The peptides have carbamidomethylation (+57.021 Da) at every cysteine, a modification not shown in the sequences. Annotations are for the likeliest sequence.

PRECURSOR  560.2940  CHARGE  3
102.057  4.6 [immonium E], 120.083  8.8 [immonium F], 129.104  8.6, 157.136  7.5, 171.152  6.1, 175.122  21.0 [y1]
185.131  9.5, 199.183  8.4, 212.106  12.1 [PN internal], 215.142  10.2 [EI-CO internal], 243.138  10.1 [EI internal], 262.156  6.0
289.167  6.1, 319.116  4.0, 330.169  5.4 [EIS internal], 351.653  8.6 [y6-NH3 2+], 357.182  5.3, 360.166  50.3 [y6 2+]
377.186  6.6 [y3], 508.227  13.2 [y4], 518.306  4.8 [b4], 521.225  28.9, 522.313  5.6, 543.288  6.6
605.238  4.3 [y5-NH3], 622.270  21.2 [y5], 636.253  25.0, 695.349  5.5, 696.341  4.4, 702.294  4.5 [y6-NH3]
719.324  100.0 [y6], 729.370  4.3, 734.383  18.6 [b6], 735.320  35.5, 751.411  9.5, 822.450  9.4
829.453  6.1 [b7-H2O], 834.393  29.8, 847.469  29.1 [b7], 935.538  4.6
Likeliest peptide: FKEISELIPNMSDR (prob. 99%)
Modifications: none | Elemental formula: C73H119N19O24S | Precursor mass error: +12.2 ppm | Matched intensity: 60% | Order not fixed by the main ion series: F1-I4, S5-E6, S12-D13

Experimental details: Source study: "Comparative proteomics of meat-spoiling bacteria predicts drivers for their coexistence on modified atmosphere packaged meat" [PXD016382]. Sample details: material: bacterial cells; medium: meat simulation medium; time: exponential growth phase. Enzymatic digestion was performed using trypsin. Instrument: Q Exactive HF-X; fragmentation: HCD.